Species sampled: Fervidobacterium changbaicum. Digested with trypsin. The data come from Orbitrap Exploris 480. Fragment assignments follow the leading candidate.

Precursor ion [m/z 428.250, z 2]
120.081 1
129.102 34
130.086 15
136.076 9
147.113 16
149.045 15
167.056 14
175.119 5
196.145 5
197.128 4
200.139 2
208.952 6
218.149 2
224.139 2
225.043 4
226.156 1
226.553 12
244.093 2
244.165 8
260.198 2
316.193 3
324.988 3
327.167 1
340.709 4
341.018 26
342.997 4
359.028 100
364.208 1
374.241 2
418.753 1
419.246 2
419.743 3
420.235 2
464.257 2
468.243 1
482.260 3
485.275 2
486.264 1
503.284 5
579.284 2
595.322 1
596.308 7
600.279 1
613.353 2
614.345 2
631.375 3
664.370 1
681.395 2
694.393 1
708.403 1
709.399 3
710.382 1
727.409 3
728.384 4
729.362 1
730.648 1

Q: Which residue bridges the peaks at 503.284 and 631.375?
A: The step is 128.091; lysine (K) has residue mass 128.095 and matches it.

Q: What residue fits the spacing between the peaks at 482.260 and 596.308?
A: The distance between the peaks is 114.048, which fits the residue mass of asparagine (N), 114.043.

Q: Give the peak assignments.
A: y1-H2O 129.102, y1 147.113, y1-NH3 130.086, b5 596.308, y4 503.284, a2 197.128, y5 631.375, y5(2+) 316.193, precursor-NH3(2+) 419.743, b4 482.260, b6 709.399, y4-H2O 485.275, b5-NH3 579.284, y3 374.241, precursor-H2O(2+) 419.246, y2 260.198, y5-NH3 614.345, b4-H2O 464.257, a6 681.395, y4-NH3 486.264

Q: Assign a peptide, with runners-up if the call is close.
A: [Gln->pyro-Glu]-QLKENIK [0.95]